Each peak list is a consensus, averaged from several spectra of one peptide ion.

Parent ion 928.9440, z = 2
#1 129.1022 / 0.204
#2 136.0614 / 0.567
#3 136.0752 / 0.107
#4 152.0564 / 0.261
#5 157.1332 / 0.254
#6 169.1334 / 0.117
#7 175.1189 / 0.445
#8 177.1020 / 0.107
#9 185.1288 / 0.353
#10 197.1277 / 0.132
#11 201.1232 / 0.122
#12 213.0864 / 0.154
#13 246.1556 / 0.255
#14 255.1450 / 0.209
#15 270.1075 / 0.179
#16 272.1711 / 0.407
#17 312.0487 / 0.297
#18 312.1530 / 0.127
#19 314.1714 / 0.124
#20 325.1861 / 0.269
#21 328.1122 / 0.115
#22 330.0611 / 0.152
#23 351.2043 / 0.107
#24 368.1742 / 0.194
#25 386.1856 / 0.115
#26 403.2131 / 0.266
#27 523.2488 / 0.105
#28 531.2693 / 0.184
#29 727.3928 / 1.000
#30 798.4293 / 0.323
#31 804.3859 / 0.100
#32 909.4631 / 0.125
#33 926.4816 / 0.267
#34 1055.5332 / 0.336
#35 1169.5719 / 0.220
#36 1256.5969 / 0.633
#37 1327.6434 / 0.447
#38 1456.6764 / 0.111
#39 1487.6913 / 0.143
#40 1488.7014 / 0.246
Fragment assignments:
175.1189,y1 +R
272.1711,y2 +P
403.2131,y3 +M
531.2693,y4 +Q
727.3928,y6 +PV
798.4293,y7 +A
926.4816,y8 +Q
1055.5332,y9 +D(me)
1169.5719,y10 +N
1256.5969,y11 +S
1327.6434,y12 +A
1456.6764,y13 +E
185.1288,b2 +LA
314.1714,b3 +E
255.1450,y2-NH3
386.1856,y3-NH3
909.4631,y8-NH3
157.1332,a2
169.1334,internal PV-CO
197.1277,internal PV
325.1861,internal PVQ
Likeliest peptide: LAESEASND(me)QAPVQMPR, 99%
Mods: methylation on D9
Molecular formula: C76H125N23O29S
Calculated mass: 1855.8734 Da
Share of listed intensity explained: 64%
Protein: Z-ring associated protein G (zapG, P0ADW3)
Position in protein: 99-115
Organism: Escherichia coli

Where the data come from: Sample: Escherichia coli. Fragmentation by HCD.